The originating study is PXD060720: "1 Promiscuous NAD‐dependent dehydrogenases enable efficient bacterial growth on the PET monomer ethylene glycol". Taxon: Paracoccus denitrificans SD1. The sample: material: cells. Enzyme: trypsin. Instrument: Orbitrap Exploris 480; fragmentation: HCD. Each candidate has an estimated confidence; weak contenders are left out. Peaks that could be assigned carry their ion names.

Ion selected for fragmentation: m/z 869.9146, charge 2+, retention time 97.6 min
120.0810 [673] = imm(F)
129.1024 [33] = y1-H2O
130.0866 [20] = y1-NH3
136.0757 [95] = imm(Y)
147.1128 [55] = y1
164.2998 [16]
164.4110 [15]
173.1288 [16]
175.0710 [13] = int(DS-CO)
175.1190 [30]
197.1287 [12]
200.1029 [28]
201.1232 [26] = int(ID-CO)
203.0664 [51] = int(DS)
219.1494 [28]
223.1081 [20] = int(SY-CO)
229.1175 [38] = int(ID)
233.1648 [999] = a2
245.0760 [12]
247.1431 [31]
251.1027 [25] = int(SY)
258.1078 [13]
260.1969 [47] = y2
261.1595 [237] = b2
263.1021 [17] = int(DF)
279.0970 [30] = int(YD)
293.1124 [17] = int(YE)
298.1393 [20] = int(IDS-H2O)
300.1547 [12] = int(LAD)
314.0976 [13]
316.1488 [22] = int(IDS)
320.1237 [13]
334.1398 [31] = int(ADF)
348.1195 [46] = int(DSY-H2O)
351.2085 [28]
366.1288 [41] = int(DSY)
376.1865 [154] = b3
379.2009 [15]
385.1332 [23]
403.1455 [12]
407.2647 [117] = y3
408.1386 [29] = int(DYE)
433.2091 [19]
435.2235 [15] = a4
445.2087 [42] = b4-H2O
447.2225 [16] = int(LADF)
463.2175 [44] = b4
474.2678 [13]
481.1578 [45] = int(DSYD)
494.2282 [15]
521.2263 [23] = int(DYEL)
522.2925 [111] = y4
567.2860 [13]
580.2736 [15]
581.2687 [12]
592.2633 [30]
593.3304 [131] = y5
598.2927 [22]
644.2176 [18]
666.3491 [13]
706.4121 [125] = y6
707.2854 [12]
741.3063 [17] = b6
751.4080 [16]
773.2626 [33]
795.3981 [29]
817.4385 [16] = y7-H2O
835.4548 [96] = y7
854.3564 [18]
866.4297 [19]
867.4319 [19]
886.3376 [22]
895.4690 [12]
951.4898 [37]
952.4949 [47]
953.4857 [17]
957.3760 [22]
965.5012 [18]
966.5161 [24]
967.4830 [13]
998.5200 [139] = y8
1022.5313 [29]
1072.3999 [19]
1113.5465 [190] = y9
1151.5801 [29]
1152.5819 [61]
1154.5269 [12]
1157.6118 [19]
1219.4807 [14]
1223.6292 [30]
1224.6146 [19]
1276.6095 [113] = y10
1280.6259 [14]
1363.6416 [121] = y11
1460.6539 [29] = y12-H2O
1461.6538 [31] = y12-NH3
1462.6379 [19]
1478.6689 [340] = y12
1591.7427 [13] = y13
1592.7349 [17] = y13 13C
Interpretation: FIDSYDYELADFLK
Conf.: 0.99
PTMs: none | Backbone bonds with an ion: 13 of 13 | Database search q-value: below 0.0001 | Observed mass: 1737.815 Da | Order not fixed by the main ion series: none
Likely interfering peptide: FVINPDVTVAQAAQEAGVEVTGYAR (3+), giving y1 175.1190, b2 247.1431, b4 474.2678, y5 567.2860, y7 795.3981, y9 951.4898, y10 1022.5313